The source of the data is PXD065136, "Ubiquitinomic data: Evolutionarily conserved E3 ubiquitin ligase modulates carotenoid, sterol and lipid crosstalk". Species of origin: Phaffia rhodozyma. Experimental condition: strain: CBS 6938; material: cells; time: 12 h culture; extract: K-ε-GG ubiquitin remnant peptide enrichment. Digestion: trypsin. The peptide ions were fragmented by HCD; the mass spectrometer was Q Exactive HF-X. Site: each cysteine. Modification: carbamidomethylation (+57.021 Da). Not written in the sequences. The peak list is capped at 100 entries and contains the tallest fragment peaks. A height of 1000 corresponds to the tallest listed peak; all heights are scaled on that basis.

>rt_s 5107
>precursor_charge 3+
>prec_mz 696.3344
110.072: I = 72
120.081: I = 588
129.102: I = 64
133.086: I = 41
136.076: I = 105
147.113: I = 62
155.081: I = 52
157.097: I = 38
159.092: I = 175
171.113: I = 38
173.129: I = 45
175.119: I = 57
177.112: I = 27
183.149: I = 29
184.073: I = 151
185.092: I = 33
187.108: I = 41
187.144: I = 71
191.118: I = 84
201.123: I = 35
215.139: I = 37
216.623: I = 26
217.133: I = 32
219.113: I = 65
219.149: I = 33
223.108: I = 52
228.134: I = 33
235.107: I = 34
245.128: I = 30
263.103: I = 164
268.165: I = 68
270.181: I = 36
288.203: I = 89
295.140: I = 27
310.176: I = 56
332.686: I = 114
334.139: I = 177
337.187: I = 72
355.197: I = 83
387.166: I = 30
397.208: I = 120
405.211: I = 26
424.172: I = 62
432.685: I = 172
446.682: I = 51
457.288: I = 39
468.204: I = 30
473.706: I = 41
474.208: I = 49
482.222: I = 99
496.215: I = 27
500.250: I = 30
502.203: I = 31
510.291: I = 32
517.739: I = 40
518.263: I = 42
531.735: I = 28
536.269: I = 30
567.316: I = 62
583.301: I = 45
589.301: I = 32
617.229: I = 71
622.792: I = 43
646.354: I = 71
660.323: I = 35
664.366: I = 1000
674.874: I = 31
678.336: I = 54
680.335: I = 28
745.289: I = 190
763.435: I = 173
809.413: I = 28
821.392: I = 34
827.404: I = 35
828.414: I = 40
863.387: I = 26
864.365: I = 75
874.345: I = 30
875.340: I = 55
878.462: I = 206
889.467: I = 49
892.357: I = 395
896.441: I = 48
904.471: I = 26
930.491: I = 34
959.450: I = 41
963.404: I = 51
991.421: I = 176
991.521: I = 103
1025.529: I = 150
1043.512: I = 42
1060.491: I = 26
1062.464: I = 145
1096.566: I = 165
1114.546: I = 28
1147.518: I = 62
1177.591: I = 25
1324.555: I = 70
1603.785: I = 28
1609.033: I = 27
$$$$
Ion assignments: y1+ = 147.11; y2+ = 310.18; y3+ = 397.21; y4+ = 510.29; y5+ = 567.32; y6+ = 664.37; y6++ = 332.69; y7+ = 763.44; y8+ = 878.46; y9+ = 1025.53; y10+ = 1096.57; b4+ = 502.20; b5+ = 617.23; b6+ = 745.29; b7+ = 892.36; b7++ = 446.68; b8+ = 991.42; b8++ = 496.22; b9+ = 1062.46; b9++ = 531.74; b11+ = 1324.56; y1-H2O+ = 129.10; y6-H2O+ = 646.35; b7-H2O+ = 874.35; a2+ = 223.11; a4+ = 474.21; a7+ = 864.37; internal PG = 155.08; internal VA = 171.11; internal LS-CO = 173.13; internal AF-CO = 191.12; internal LS = 201.12; internal AF = 219.11; internal FD-CO = 235.11; internal FD = 263.10; internal PGL = 268.17; internal AFD = 334.14; internal PGLS = 355.20; internal PGLSY = 518.26; imm. H = 110.07; imm. F = 120.08; imm. Y = 136.08
Proposed sequence: SYNHDQFVAFDVPGLSYK - 99%
PTMs: none | Chemical formula: C97H135N23O29 | Mass error: +0.8 ppm | Explained intensity: 66% | Backbone bonds with an ion: 14 of 17 | Species: Phaffia rhodozyma | Neutral mass: 2085.981 Da | Residues the ladder does not order: S1-H4
Likely interfering peptide: WSHLLLSHAFSFSTDLAR (3+), giving y1+ = 175.12; y7+ = 809.41; y8+ = 896.44; y9+ = 1043.51; y10+ = 1114.55